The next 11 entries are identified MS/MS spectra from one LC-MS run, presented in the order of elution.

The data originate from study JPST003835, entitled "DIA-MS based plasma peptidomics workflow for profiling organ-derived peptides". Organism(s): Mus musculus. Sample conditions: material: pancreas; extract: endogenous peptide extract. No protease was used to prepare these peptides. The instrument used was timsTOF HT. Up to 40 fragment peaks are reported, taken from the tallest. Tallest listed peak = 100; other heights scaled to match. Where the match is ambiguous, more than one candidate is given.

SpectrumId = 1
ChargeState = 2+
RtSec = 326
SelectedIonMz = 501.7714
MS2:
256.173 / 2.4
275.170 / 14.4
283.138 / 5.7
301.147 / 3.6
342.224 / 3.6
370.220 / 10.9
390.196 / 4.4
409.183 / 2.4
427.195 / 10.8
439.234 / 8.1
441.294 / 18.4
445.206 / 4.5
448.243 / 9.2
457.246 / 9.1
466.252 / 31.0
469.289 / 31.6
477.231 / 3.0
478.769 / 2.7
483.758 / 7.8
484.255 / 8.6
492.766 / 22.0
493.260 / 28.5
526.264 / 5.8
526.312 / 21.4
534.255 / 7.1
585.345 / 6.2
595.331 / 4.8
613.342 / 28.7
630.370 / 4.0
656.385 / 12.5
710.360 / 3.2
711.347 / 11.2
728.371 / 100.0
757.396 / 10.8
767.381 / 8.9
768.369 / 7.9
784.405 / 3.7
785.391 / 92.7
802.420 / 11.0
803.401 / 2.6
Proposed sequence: RVNVGSDGKA 0.99
Precursor mass error: +2.8 ppm; Matched intensity: 79%; Observed mass: 1001.528 Da
Peak annotations:
728.371 b7
785.391 b8
469.289 b4
613.342 b6
493.260 prec-NH3++
492.766 prec-H2O++
526.312 b5
441.294 a4
275.170 y3
711.347 b7-NH3
370.220 b3
757.396 a8
448.243 b9-H2O++
457.246 b9++
767.381 b8-H2O
768.369 b8-NH3
534.255 y6
585.345 a6
595.331 b6-H2O
390.196 y4
342.224 a3
710.360 b7-H2O
477.231 y5
256.173 b2

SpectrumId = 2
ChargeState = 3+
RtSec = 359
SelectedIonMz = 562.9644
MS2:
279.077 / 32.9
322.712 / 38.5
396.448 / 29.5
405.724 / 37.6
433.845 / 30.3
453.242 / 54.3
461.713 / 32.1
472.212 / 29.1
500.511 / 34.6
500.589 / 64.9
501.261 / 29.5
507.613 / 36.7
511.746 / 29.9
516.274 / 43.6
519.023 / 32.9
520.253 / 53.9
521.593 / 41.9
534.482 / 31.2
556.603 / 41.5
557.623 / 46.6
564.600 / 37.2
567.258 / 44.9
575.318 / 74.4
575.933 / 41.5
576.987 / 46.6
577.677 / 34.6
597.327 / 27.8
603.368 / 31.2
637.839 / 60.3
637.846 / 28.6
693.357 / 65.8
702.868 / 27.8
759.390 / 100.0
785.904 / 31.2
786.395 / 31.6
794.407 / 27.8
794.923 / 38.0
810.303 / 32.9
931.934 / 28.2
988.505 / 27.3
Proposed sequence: VANQGTKQEGVSNQVK 0.90
Precursor mass error: +1.0 ppm; Matched intensity: 18%; Observed mass: 1685.871 Da
Peak annotations:
575.318 y5
693.357 y13-NH3++
637.839 y12++
785.904 y15-NH3++
794.407 y15++
988.505 y9

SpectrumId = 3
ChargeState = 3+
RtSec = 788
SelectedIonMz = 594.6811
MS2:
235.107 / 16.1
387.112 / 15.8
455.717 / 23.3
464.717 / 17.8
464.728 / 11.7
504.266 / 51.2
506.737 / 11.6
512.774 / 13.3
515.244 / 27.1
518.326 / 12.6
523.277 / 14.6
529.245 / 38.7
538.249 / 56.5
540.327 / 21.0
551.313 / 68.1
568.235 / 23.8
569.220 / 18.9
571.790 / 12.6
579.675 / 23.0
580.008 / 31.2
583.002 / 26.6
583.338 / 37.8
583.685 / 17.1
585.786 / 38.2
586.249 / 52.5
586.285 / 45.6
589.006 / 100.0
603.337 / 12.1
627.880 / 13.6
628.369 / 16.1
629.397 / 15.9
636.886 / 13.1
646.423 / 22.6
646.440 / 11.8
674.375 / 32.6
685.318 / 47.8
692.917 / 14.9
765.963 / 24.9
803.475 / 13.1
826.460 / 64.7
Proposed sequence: YAFKQGKEAIKATSKL-[-0.9840] 0.90
Precursor mass error: +0.9 ppm; Matched intensity: 26%; Observed mass: 1781.021 Da
Peak annotations:
589.006 prec-NH3+++
826.460 b15++
646.423 y6
540.327 y15+++
235.107 b2
628.369 y12-NH3++
629.397 y6-NH3
627.880 y12-H2O++
636.886 y12++
518.326 y5

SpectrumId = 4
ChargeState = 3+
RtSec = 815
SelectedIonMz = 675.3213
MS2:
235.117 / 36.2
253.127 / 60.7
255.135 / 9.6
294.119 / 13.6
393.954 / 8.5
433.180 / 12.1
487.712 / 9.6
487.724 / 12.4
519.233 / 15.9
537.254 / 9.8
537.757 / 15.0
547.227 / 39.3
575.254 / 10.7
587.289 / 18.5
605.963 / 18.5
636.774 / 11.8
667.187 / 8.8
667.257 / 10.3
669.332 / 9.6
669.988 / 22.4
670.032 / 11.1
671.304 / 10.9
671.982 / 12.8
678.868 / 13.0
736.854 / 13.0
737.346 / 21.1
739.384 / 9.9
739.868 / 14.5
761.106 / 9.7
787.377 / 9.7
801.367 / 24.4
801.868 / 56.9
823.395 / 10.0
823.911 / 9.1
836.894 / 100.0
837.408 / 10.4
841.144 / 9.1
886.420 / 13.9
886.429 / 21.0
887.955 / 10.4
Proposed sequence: [-17.0265]-QPSHNPSSRVVNGEEAVPH 0.90
Precursor mass error: -4.3 ppm; Matched intensity: 52%; Observed mass: 2022.942 Da
Peak annotations:
836.894 b16++
253.127 y2
547.227 b5
235.117 y2-H2O
801.367 b15++
605.963 y17+++
519.233 a5
886.420 b17++
736.854 b14++
487.724 b9++
433.180 b4
739.384 y14++
537.254 b10++
787.377 y15-H2O++
669.332 prec-H2O+++

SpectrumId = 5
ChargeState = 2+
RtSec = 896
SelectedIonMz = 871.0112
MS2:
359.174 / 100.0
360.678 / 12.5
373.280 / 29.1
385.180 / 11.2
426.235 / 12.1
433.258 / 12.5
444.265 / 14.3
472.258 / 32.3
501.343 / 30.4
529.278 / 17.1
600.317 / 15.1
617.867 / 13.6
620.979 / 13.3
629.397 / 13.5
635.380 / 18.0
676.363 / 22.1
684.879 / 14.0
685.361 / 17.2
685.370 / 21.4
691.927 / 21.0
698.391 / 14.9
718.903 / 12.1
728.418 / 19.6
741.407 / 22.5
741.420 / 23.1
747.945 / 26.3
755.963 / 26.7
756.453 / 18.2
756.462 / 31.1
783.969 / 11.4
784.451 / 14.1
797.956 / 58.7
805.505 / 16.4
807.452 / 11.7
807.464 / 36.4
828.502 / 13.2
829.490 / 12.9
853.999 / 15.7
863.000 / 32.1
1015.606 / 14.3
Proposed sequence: MVQLGAKGKAQQQILK 0.99
Precursor mass error: -0.1 ppm; Matched intensity: 59%; Observed mass: 1740.008 Da
Peak annotations:
359.174 b3
797.956 b15++
472.258 b4
756.462 y14++ 13C
501.343 y4
373.280 y3
755.963 y14++
741.420 b14++
676.363 b13-NH3++
691.927 y13++
728.418 b7
635.380 y12++
529.278 b5
805.505 y15++
600.317 b6
444.265 a4
684.879 b13++
629.397 y5
828.502 y7

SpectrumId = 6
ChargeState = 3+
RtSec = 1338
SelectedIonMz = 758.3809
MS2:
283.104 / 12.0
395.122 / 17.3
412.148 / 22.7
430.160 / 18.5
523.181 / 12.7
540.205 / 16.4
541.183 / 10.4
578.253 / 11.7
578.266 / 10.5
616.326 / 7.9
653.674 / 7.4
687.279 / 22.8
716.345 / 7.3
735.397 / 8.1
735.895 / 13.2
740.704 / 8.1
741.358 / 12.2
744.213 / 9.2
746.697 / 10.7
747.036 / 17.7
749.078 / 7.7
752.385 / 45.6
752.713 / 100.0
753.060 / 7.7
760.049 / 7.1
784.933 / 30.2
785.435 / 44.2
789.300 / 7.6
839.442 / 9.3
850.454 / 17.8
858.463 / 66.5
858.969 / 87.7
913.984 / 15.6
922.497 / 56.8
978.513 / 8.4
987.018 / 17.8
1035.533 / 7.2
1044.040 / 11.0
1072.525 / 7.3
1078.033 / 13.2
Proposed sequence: EGNEQFVNSAKIIKHPNFNS 0.90
Precursor mass error: -1.2 ppm; Matched intensity: 76%; Observed mass: 2272.121 Da
Peak annotations:
752.713 prec-NH3+++
858.969 y15++ 13C
858.463 y15++
922.497 y16++
752.385 prec-H2O+++
785.435 y14++ 13C
784.933 y14++
687.279 b6-H2O
412.148 b4-H2O
430.160 b4
987.018 y17++
540.205 b5-H2O
913.984 y16-NH3++
735.895 y13++ 13C
283.104 b3-H2O
578.253 y5
1044.040 y18++
839.442 b15-H2O++
978.513 y17-NH3++
735.397 y13++
1035.533 y18-NH3++

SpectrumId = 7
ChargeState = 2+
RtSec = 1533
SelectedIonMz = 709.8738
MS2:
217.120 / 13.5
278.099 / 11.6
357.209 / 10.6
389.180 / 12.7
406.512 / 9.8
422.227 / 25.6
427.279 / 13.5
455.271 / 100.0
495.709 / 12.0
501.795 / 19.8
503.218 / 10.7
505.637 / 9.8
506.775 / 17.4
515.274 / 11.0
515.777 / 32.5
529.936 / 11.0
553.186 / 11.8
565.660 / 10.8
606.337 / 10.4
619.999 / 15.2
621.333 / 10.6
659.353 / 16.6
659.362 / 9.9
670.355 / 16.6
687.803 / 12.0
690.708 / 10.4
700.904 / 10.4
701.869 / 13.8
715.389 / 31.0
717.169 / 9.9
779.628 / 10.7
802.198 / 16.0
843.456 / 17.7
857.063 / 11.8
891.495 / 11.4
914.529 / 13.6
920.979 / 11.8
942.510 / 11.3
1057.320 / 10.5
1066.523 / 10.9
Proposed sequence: RNALPYQVSLNSG 0.90
Precursor mass error: +1.2 ppm; Matched intensity: 35%; Observed mass: 1417.733 Da
Peak annotations:
455.271 b4
715.389 b6
422.227 b7++
843.456 b7
427.279 a4
389.180 int. PYQ
942.510 b8
515.274 b9++

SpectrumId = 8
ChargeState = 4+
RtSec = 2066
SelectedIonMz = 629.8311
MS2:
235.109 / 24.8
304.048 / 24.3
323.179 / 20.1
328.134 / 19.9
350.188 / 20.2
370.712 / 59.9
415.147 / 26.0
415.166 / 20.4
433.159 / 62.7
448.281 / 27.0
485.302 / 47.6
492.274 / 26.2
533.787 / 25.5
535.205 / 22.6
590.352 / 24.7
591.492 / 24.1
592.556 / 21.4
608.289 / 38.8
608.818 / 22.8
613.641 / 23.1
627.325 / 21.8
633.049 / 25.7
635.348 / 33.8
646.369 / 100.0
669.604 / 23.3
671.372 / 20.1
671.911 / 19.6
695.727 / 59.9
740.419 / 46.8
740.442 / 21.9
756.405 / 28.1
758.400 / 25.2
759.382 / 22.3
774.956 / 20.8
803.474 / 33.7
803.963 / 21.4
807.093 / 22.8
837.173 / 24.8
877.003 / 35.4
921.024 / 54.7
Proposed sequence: SSEEFPSFGAQVAPKTLPWGPKR 0.90
Precursor mass error: +3.7 ppm; Matched intensity: 33%; Observed mass: 2515.295 Da
Peak annotations:
646.369 y18+++
433.159 b4
370.712 y6++
740.419 y6
877.003 y16++
803.474 y15++
415.147 b4-H2O
590.352 y10++
774.956 y14++

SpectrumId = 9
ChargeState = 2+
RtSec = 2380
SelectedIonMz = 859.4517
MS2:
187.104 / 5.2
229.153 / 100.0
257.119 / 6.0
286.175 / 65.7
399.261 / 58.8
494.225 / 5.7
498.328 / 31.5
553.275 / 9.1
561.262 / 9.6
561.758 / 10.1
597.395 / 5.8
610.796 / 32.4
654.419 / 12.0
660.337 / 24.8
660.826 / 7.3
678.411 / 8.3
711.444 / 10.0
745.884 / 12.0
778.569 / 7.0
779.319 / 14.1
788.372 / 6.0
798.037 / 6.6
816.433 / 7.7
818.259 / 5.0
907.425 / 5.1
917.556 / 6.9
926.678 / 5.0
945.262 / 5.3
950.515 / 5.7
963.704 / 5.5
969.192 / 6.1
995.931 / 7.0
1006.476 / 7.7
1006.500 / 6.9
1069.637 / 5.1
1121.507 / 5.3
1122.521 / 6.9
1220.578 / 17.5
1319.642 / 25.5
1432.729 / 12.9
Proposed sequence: DVGSYQEKVDVVLGPI 0.99
Precursor mass error: -2.7 ppm; Matched intensity: 70%; Observed mass: 1716.889 Da
Peak annotations:
229.153 y2
286.175 y3
399.261 y4
610.796 b11++
498.328 y5
1319.642 b12
660.337 b12++
1220.578 b11
779.319 b7
1432.729 b13
561.262 b10++
1006.476 b9
597.395 y6
1121.507 b10
907.425 b8

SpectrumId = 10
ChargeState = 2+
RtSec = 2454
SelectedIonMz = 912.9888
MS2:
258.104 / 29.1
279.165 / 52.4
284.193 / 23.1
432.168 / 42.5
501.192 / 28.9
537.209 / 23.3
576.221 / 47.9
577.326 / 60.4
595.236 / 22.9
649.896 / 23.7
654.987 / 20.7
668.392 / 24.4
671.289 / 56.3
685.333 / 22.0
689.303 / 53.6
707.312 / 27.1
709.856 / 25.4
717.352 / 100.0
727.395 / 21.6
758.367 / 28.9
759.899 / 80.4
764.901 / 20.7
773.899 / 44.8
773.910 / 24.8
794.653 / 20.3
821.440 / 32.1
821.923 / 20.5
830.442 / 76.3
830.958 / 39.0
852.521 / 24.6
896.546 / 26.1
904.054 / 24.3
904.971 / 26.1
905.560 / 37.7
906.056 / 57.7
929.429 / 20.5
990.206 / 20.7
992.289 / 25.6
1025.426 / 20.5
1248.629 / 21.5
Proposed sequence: STSSSSGLTAGKIAGAGLLF 0.90
Precursor mass error: +0.1 ppm; Matched intensity: 47%; Observed mass: 1823.963 Da
Peak annotations:
717.352 b17++
830.442 b19++
577.326 y6
689.303 b8-H2O
279.165 y2
576.221 b7-H2O
432.168 b5-H2O
821.440 b19-H2O++
258.104 b3-H2O
707.312 b8
773.910 b18++
537.209 b6
284.193 int. GLL
1248.629 b14
764.901 b18-H2O++
821.923 b19-NH3++

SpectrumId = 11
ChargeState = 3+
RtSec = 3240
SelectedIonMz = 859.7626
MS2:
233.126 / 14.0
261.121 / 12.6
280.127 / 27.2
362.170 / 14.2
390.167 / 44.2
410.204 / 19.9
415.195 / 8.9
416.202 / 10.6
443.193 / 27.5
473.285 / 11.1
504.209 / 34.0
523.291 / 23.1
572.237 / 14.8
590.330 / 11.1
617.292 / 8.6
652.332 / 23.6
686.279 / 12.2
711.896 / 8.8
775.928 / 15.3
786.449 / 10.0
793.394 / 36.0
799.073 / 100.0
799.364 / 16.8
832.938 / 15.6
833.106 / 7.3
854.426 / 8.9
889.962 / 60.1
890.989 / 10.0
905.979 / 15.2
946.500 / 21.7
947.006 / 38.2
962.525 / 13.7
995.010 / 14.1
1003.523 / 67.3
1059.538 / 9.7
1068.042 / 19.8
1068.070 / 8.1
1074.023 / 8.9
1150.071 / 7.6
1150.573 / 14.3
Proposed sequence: [-17.0265]-QAPYENLNDQELGEYLARMLVK 0.90
Precursor mass error: +3.1 ppm; Matched intensity: 67%; Observed mass: 2576.266 Da
Peak annotations:
799.073 y20+++
1003.523 y17++
889.962 y15++
390.167 int. PYE
947.006 y16++ 13C
504.209 int. PYEN
443.193 b4
280.127 b3
946.500 y16++
1068.042 y18++
799.364 b7
832.938 y14++
572.237 b5
995.010 y17-NH3++
686.279 b6
590.330 y10++
473.285 y4-NH3
1059.538 y18-NH3++
415.195 a4
617.292 int. PYENL